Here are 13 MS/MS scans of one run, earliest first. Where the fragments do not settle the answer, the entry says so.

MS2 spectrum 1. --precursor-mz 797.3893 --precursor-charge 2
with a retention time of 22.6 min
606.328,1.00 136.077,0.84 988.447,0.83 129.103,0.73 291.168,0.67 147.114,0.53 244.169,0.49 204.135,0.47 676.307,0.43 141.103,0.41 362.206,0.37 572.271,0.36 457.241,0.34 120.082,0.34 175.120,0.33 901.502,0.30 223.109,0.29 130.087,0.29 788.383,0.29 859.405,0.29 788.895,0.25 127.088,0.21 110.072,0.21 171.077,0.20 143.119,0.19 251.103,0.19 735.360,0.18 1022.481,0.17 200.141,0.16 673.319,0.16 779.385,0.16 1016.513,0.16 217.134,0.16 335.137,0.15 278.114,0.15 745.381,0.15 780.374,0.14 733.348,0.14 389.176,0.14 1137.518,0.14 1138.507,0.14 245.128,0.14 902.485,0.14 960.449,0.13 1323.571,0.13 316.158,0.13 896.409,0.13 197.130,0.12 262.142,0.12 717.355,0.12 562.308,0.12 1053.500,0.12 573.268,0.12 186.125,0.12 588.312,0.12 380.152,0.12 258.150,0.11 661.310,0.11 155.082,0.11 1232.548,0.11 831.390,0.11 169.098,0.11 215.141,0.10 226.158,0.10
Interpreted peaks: 147.114 -> y1 +K, 204.135 -> y2 +G, 291.168 -> y3 +S, 362.206 -> y4 +A, 606.328 -> y6 +PF, 735.360 -> y7 +E, 1323.571 -> y11, 733.348 -> y13 2+ +AA, 200.141 -> b2 +KA, 572.271 -> b5 +ADE(cam), 673.319 -> b6 +T, 859.405 -> b7 +W, 988.447 -> b8 +E, 1232.548 -> b10 +PF, 129.103 -> y1-H2O, 130.087 -> y1-NH3, 186.125 -> y2-H2O, 588.312 -> y6-H2O, 717.355 -> y7-H2O, 960.449 -> a8, 788.383 -> precursor-H2O 2+, 217.134 -> int PF-CO, 245.128 -> int PF, 120.082 -> immonium F
Possible identities:
1) KAADE(cam)TWEPFASGK (prob. 0.40)
2) KAAD(cam)ETWEPFASGK (prob. 0.30)

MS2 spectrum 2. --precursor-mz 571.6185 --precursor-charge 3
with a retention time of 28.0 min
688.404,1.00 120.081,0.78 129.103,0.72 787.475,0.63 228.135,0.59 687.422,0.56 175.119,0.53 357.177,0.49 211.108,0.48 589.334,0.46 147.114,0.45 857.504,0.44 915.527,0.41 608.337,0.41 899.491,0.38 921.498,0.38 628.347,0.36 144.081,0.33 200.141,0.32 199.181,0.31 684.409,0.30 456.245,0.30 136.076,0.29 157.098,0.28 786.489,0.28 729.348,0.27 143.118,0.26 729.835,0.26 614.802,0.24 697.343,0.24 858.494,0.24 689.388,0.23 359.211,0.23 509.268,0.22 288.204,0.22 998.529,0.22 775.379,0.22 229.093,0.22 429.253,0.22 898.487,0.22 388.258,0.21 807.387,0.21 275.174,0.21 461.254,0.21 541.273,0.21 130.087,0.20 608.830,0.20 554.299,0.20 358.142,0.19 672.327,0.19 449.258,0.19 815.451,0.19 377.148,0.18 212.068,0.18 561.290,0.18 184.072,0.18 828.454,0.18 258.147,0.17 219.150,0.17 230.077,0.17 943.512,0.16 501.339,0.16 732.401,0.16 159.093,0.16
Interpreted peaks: 175.119 -> y1 +R, 921.498 -> y8, 461.254 -> y8 2+, 541.273 -> y9 2+ +C(cam), 614.802 -> y10 2+ +F, 672.327 -> y11 2+ +D, 729.348 -> y12 2+ +N, 807.387 -> y14 2+ +GV, 157.098 -> b2 +VG, 200.141 -> y3-NH3 2+, 857.504 -> y8-CH4SO, 429.253 -> y8-CH4SO 2+, 509.268 -> y9-CH4SO 2+, 697.343 -> y12-CH4SO 2+, 129.103 -> a2, 377.148 -> int NDF, 120.081 -> immonium F
Possible identities:
1) VGVNDFC(cam)PM(ox)GFGVK(me)R (prob. 0.70)
2) VGVNDFC(cam)P(ox)MGFGVK(me)R (prob. 0.10)

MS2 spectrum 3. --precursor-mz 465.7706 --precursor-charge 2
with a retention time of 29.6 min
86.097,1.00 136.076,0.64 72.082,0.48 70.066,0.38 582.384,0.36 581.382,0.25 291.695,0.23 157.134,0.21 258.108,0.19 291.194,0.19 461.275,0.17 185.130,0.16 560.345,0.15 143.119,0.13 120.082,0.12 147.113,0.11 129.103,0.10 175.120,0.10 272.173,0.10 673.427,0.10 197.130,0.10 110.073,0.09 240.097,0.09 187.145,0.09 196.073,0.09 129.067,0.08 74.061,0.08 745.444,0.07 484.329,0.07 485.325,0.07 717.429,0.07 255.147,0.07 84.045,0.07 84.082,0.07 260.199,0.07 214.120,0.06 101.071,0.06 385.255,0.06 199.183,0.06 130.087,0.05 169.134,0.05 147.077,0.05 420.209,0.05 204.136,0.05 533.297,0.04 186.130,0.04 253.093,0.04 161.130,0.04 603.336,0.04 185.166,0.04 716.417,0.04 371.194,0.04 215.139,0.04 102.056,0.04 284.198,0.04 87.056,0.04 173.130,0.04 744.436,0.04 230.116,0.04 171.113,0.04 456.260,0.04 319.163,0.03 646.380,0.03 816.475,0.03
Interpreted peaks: 147.113 -> y1 +K, 260.199 -> y2 +L, 461.275 -> y4 +SN, 560.345 -> y5 +V, 673.427 -> y6 +L, 258.108 -> b2 +(fo)-TQ, 371.194 -> b3 +L, 129.103 -> y1-H2O, 130.087 -> y1-NH3, 240.097 -> b2-H2O, 102.056 -> a1, 230.116 -> a2, 72.082 -> immonium V, 74.061 -> immonium T, 84.045 -> immonium Q-NH3, 84.082 -> immonium K-NH3, 86.097 -> immonium L/I, 87.056 -> immonium N, 101.071 -> immonium Q
Possible identities:
1) (fo)-TQLVSNLK (prob. 0.90)
Theoretical neutral mass: 929.5182 Da; Species: Homo sapiens

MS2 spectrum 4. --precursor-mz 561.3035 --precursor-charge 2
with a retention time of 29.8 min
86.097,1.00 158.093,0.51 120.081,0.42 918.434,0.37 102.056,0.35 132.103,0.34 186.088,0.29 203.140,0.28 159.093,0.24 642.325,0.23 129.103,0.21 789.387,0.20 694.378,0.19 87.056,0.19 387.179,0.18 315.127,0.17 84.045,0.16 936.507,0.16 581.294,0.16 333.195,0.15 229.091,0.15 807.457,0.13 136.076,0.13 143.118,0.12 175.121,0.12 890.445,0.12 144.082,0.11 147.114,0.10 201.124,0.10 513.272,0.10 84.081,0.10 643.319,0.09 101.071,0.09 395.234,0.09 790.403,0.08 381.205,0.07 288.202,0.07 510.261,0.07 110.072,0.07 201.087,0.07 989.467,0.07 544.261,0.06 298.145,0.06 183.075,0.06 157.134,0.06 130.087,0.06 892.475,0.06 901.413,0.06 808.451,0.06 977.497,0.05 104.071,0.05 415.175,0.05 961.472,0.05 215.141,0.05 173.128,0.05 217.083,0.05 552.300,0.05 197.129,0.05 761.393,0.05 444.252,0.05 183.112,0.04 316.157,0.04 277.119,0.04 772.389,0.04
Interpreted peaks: 147.114 -> y1 +K, 395.234 -> y3 +TF, 510.261 -> y4 +D, 581.294 -> y5 +A, 694.378 -> y6 +L, 807.457 -> y7 +I, 936.507 -> y8 +E, 186.088 -> b2 +(cam)-GA, 315.127 -> b3 +E, 129.103 -> y1-H2O, 130.087 -> y1-NH3, 87.056 -> a1, 158.093 -> a2, 552.300 -> precursor-H2O 2+, 84.045 -> immonium E-H2O, 84.081 -> immonium K-NH3, 86.097 -> immonium L/I, 102.056 -> immonium E, 120.081 -> immonium F
Possible identities:
1) (cam)-GAEILADTFK (prob. 0.65)

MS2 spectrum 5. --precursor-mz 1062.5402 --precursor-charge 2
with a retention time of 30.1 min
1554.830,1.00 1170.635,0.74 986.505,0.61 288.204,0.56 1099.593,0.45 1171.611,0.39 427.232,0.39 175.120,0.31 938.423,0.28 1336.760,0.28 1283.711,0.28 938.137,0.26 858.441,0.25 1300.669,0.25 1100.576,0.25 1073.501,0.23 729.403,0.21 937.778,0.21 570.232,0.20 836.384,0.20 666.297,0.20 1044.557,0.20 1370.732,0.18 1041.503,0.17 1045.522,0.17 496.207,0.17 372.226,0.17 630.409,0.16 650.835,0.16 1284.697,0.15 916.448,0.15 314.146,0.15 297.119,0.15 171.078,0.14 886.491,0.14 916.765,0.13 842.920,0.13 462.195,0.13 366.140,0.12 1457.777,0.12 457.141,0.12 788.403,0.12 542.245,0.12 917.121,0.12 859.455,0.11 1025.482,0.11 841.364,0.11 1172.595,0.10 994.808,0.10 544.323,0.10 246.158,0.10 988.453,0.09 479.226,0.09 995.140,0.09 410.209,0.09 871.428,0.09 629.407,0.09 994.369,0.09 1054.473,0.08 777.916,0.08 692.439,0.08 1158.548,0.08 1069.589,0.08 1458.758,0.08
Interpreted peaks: 175.120 -> y1 +R, 246.158 -> y2 +A, 544.323 -> y5 +NAL, 729.403 -> y7 +NA, 858.441 -> y8 +E, 986.505 -> y9 +Q, 1099.593 -> y10 +I, 1170.635 -> y11 +A, 1283.711 -> y12 +L, 1370.732 -> y13 +S, 1457.777 -> y14 +S, 1554.830 -> y15 +P, 777.916 -> y15 2+, 410.209 -> b4, 570.232 -> b5 +C(cam), 841.364 -> b8 +PSS, 1025.482 -> b10 +LA, 542.245 -> a5, 297.119 -> int AD(-h2o)Q
Possible identities:
1) IAD(-h2o)QC(cam)PSSLAIQENANALAR (prob. 0.85)
Theoretical neutral mass: 2123.0430 Da; Species: Homo sapiens

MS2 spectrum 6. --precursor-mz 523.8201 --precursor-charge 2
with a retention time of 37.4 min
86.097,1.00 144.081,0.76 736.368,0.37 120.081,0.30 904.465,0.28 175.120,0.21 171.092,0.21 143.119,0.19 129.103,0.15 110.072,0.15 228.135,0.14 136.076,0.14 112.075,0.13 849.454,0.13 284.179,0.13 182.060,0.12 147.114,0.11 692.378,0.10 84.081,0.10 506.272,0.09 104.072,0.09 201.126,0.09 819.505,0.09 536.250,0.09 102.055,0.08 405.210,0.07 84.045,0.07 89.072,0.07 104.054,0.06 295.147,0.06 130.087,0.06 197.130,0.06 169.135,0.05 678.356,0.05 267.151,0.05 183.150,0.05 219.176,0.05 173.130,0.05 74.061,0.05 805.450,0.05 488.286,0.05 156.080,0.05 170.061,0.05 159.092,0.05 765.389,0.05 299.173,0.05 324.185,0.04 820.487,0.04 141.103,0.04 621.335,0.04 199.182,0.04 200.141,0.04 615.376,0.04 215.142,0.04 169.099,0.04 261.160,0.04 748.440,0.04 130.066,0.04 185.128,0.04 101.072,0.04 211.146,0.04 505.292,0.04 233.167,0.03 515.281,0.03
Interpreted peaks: no assignments
Possible identities: none found

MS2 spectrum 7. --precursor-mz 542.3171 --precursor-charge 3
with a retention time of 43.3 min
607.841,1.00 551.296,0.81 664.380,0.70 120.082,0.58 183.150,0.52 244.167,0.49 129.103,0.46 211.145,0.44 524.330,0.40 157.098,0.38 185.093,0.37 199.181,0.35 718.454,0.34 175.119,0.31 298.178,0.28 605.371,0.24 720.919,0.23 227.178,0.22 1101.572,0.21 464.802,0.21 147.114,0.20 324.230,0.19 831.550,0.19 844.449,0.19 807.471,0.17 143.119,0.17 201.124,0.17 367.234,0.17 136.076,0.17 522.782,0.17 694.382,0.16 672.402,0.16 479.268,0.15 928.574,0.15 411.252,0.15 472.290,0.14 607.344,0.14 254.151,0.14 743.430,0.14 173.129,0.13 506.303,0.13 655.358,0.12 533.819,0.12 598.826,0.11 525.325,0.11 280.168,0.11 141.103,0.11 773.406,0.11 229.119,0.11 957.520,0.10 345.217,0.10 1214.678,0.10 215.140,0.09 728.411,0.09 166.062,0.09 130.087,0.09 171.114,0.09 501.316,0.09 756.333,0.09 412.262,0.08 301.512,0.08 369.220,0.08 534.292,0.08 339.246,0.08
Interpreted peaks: 175.119 -> y1 +R, 773.406 -> y5, 844.449 -> y6 +A, 957.520 -> y7 +L, 479.268 -> y7 2+, 522.782 -> y8 2+ +S, 1101.572 -> y9 +G, 551.296 -> y9 2+, 1214.678 -> y10 +L, 607.841 -> y10 2+, 664.380 -> y11 2+ +L, 720.919 -> y12 2+ +I, 185.093 -> b2 +SP, 298.178 -> b3 +I, 411.252 -> b4 +L, 598.826 -> y10-H2O 2+, 280.168 -> b3-H2O, 157.098 -> a2, 324.230 -> int PIL, 136.076 -> immonium Y
Possible identities:
1) SPILLGSLAH(cam)QIYR (prob. 0.70)

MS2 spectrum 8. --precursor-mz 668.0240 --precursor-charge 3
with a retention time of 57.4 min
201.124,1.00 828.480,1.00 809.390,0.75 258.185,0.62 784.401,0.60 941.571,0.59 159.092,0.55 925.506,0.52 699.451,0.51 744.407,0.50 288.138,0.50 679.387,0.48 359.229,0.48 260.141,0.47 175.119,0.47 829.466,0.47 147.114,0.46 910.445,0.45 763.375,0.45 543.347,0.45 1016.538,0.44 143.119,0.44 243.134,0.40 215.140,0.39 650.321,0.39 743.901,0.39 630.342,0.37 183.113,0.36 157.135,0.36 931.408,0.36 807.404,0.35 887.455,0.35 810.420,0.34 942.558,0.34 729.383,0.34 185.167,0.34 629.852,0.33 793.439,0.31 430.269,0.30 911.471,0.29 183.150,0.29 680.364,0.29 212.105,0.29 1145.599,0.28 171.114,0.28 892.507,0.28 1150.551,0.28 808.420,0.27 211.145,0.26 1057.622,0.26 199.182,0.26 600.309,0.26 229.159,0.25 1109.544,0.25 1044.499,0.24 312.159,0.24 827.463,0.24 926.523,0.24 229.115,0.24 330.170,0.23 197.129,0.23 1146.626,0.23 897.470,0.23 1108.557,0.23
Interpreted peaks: 147.114 -> y1 +K, 1145.599 -> y10, 629.852 -> y11 2+ +L, 679.387 -> y12 2+ +V, 743.901 -> y13 2+ +E, 887.455 -> y15 2+ +TW, 229.115 -> b2 +EV, 330.170 -> b3 +T, 312.159 -> b3-H2O, 763.375 -> b13-NH3 2+, 201.124 -> a2, 159.092 -> immonium W, 744.407 -> y13 2+ iso1
Possible identities:
1) EVTWEVLEGEVEK(me)EALK (prob. 0.15)
2) EVTWEVLEGE(me)VEKEALK (prob. 0.05)
3) EVTWEVLEGEVE(me)KEALK (prob. 0.05)
4) EVTWEVLE(me)GEVEKEALK (prob. 0.05)

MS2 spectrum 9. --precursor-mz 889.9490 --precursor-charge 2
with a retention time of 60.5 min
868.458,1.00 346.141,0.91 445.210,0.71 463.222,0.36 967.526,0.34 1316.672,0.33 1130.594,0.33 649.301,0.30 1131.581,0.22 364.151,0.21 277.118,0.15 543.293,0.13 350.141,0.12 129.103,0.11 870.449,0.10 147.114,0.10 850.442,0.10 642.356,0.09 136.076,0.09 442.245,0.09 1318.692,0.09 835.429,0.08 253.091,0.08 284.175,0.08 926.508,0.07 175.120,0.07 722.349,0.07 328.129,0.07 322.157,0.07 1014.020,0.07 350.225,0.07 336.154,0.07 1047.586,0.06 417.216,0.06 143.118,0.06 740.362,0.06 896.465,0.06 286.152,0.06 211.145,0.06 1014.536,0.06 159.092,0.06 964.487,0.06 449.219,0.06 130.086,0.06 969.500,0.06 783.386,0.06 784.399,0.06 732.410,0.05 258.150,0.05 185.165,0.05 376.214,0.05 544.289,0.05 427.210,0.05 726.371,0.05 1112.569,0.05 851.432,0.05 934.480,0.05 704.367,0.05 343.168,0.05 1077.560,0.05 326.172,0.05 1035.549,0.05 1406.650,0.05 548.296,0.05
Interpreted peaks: 147.114 -> y1 +K, 284.175 -> y2 +H, 442.245 -> y4 +GT, 543.293 -> y5 +T, 642.356 -> y6 +V, 868.458 -> y8 +PE, 967.526 -> y9 +V, 1130.594 -> y10 +Y, 1316.672 -> y11 +W, 277.118 -> b2 +(fo)-TF, 364.151 -> b3 +S, 463.222 -> b4 +V, 649.301 -> b5 +W, 129.103 -> y1-H2O, 130.086 -> y1-NH3, 850.442 -> y8-H2O, 851.432 -> y8-NH3, 1112.569 -> y10-H2O, 346.141 -> b3-H2O, 445.210 -> b4-H2O, 336.154 -> a3, 326.172 -> int VPE, 449.219 -> int VWY, 136.076 -> immonium Y, 159.092 -> immonium W
Possible identities:
1) (fo)-TFSVWYVPEVTGTHK (prob. 0.90)
Theoretical neutral mass: 1777.8675 Da; Species: Homo sapiens

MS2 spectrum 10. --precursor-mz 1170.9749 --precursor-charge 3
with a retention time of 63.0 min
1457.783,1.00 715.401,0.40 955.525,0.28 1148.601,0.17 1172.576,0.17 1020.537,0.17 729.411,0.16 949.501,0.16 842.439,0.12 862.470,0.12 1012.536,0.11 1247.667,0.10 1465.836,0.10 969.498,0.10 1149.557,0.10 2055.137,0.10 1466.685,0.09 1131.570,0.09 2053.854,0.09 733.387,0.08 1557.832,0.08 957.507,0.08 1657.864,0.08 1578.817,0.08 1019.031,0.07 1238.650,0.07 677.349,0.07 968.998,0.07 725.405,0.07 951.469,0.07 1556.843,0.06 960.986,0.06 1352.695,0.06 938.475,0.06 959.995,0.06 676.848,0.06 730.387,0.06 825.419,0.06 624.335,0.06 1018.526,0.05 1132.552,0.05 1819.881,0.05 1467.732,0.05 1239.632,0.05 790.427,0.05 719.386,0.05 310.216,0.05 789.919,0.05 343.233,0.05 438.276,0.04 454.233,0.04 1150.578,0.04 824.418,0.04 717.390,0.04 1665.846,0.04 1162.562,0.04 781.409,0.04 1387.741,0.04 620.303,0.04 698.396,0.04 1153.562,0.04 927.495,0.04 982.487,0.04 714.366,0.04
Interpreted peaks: 715.401 -> y7, 862.470 -> y8 +F, 949.501 -> y9 +S, 1020.537 -> y10 +A, 1148.601 -> y11 +Q, 1247.667 -> y12 +V, 624.335 -> y12 2+, 1457.783 -> y14 +PL, 729.411 -> y14 2+, 842.439 -> b7, 955.525 -> b8 +I, 1012.536 -> b9 +G, 1238.650 -> b11 +PE, 1352.695 -> b13 +GG, 676.848 -> b13 2+, 733.387 -> b14 2+ +I, 789.919 -> b15 2+ +L, 927.495 -> b18 2+ +SST, 343.233 -> y3-H2O, 1131.570 -> y11-NH3, 824.418 -> b7-H2O, 825.419 -> b7-NH3, 781.409 -> b15-NH3 2+, 968.998 -> b19-H2O 2+, 969.498 -> b19-NH3 2+, 1018.526 -> b20-H2O 2+, 1019.031 -> b20-NH3 2+, 310.216 -> int VPL, 438.276 -> int PLVQ, 454.233 -> int PEGGI, 677.349 -> b13 2+ iso1, 790.427 -> b15 2+ iso1
Possible identities:
1) IK(me)QESNQIGPEGGILSSTTVPLVQASFPEGALTK (prob. 0.60)
2) IKQE(me)SNQIGPEGGILSSTTVPLVQASFPEGALTK (prob. 0.25)
Species: Homo sapiens

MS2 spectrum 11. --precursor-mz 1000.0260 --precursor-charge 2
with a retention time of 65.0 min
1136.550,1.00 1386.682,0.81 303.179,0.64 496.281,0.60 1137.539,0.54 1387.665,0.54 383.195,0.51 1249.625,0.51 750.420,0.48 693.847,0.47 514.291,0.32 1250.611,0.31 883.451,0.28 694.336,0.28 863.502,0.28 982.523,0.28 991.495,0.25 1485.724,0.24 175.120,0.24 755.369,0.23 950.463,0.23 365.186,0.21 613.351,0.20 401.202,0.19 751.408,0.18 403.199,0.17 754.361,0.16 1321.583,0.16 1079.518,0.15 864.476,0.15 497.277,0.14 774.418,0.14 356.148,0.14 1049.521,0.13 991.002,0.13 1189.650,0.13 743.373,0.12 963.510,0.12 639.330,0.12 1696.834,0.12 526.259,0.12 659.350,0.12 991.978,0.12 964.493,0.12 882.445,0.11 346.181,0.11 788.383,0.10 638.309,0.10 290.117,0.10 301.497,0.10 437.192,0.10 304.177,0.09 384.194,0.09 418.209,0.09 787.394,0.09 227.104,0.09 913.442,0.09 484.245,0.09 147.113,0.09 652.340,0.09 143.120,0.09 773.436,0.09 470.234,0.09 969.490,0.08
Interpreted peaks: 175.120 -> y1 +R, 303.179 -> y3 +GA, 418.209 -> y4 +D, 659.350 -> y7 +AAV, 950.463 -> y9 +YQ, 1079.518 -> y10 +E, 1136.550 -> y11 +G, 1249.625 -> y12 +L, 1386.682 -> y13 +H, 693.847 -> y13 2+, 743.373 -> y14 2+ +V, 401.202 -> b4, 514.291 -> b5 +L, 613.351 -> b6 +V, 750.420 -> b7 +H, 863.502 -> b8 +L, 1696.834 -> b16, 383.195 -> b4-H2O, 496.281 -> b5-H2O, 991.002 -> precursor-H2O 2+, 991.495 -> precursor-NH3 2+
Possible identities:
1) (fo)-LASTLVHLGEYQAAVDGAR (prob. 0.90)
Theoretical neutral mass: 1998.0171 Da; Species: Homo sapiens

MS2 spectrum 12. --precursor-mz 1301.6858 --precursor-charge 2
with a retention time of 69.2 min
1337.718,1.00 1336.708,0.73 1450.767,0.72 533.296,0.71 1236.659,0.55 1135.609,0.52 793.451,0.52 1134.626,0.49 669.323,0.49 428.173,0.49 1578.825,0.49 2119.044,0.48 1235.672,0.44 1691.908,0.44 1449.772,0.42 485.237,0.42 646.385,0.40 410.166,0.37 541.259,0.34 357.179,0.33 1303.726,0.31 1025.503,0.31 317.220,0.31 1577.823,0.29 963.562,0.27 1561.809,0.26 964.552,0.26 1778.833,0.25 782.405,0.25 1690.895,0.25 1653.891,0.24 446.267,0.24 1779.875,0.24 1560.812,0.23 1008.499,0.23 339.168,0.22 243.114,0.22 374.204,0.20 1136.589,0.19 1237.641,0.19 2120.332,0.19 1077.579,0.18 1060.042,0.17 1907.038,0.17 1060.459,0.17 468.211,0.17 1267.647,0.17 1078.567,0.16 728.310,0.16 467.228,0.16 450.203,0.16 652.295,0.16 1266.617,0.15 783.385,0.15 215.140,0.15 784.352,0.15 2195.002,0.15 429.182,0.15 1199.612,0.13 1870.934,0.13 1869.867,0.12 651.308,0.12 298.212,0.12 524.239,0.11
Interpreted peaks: 317.220 -> y3 +GLK, 446.267 -> y4 +E, 533.296 -> y5 +S, 646.385 -> y6 +L, 793.451 -> y7 +F, 963.562 -> y9 +GL, 1077.579 -> y10 +N, 1134.626 -> y11 +G, 1235.672 -> y12 +T, 1336.708 -> y13 +T, 1449.772 -> y14 +L, 1577.823 -> y15 +Q, 357.179 -> b3 +(fo)-TLN, 485.237 -> b4 +Q, 784.352 -> b7 +PDS, 1025.503 -> b9 +QL, 1266.617 -> b11 +QL, 1560.812 -> y15-NH3, 339.168 -> b3-H2O, 467.228 -> b4-H2O, 468.211 -> b4-NH3, 215.140 -> a2, 669.323 -> int PDSQLQ, 1337.718 -> y13 iso1, 1450.767 -> y14 iso1, 1561.809 -> y15-NH3 iso1, 1578.825 -> y15 iso1
Possible identities:
1) (fo)-TLNQPDSQLQLTTGNGLFLSEGLK (prob. 0.85)
Theoretical neutral mass: 2601.3286 Da; Species: Homo sapiens

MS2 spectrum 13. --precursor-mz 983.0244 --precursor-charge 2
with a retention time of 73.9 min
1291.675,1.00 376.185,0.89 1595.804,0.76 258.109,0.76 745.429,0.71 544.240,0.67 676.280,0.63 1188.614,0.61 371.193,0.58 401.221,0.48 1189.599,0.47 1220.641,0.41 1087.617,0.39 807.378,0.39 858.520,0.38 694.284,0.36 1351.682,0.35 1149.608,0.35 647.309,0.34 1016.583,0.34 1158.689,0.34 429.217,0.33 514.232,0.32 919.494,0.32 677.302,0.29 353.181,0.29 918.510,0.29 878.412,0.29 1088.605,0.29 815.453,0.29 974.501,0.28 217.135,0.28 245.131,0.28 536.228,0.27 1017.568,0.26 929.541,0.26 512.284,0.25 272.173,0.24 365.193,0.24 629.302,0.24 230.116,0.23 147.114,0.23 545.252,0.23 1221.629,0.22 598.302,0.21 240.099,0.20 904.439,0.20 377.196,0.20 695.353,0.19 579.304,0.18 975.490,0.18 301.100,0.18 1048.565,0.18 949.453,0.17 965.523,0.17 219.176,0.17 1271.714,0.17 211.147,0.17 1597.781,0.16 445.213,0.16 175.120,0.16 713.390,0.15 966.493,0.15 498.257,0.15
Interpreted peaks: 147.114 -> y1 +K, 745.429 -> y7, 858.520 -> y8 +L, 929.541 -> y9 +A, 1016.583 -> y10 +S, 1087.617 -> y11 +A, 1271.714 -> y13 +LA, 376.185 -> b3 +(fo)-YAI, 536.228 -> b4 +C(cam), 694.284 -> b6 +SA, 807.378 -> b7 +L, 878.412 -> b8 +A, 949.453 -> b9 +A, 676.280 -> b6-H2O, 974.501 -> precursor-NH3 2+, 230.116 -> int AAS
Possible identities:
1) (fo)-YAIC(cam)SALAASALPALVMSK (prob. 0.90)
Theoretical neutral mass: 1964.0111 Da; Species: Homo sapiens

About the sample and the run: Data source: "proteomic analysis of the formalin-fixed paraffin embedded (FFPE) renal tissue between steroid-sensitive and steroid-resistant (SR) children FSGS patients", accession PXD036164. This sample is of Homo sapiens origin. Sample conditions: material: kidney biopsy, formalin-fixed paraffin-embedded; clinical group: focal segmental glomerulosclerosis (children). The enzyme used for digestion was trypsin. Precursors were fragmented using HCD; instrument: Q Exactive HF.